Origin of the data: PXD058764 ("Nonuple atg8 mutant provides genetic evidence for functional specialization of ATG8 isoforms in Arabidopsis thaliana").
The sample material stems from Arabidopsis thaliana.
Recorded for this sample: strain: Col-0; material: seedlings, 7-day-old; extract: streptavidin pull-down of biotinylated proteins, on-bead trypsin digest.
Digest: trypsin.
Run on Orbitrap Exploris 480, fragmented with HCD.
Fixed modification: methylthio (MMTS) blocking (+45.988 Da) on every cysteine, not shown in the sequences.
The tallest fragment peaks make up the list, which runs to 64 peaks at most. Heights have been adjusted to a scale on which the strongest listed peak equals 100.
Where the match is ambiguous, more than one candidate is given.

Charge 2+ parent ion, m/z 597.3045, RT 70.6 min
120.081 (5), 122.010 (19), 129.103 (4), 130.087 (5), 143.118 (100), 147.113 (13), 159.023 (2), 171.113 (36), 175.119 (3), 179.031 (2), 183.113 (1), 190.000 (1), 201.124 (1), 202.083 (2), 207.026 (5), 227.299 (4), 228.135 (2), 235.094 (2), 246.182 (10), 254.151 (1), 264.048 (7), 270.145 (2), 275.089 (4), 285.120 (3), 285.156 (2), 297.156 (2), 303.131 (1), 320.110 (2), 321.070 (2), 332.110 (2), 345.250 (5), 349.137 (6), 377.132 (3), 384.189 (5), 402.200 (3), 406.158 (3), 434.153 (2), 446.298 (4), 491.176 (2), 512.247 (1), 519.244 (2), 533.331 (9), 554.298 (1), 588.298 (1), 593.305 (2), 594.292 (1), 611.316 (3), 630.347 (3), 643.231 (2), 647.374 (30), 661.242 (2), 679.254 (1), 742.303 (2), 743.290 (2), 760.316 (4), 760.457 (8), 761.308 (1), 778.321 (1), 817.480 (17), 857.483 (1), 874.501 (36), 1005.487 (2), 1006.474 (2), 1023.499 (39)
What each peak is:
129.103	y1-H2O
130.087	y1-NH3
143.118	a2
147.113	y1
171.113	b2
179.031	internal-CG-CO
183.113	internal-TV-H2O
201.124	internal-TV
202.083	internal-NS
207.026	internal-CG
228.135	internal-IN
246.182	y2
264.048	internal-CGG
285.120	internal-NST-H2O
285.156	internal-GIN
303.131	internal-NST
320.110	b3
345.250	y3
349.137	a4
377.132	b4
402.200	internal-NSTV
406.158	a5
434.153	b5
446.298	y4
533.331	y5
588.298	prec-H2O^2
630.347	y6-NH3
647.374	y6
760.457	y7
817.480	y8
857.483	y9-NH3
874.501	y9
1005.487	y10-H2O
1006.474	y10-NH3
1023.499	y10
Best match: GLCGGINSTVVK (0.99)
Molecular formula: C49H88N14O16S2; Monoisotopic mass: 1192.5944 Da; Mass error: +0.0 ppm; Bond coverage: 10 of 11; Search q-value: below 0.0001